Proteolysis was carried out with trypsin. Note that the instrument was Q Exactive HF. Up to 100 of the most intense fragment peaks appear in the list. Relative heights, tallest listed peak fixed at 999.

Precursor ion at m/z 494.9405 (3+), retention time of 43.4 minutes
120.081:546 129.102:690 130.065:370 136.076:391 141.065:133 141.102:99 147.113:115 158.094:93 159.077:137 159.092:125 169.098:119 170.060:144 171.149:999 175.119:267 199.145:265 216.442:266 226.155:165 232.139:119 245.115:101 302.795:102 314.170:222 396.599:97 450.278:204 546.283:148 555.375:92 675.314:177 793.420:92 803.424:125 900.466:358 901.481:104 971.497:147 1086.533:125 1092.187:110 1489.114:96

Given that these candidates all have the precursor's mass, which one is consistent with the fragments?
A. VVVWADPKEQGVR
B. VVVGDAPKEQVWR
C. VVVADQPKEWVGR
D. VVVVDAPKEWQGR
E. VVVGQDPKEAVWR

The answer is D.

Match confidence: 99%
Fragment assignments: 175.12 [y1], 232.14 [y2], 546.28 [y4], 675.31 [y5], 803.42 [y6], 900.47 [y7], 971.50 [y8], 1086.53 [y9], 199.15 [b2], 158.09 [y1-NH3], 171.15 [a2], 141.10 [internal-AP-CO], 169.10 [internal-AP], 226.16 [internal-PK], 314.17 [internal-VVD], 159.09 [immonium W]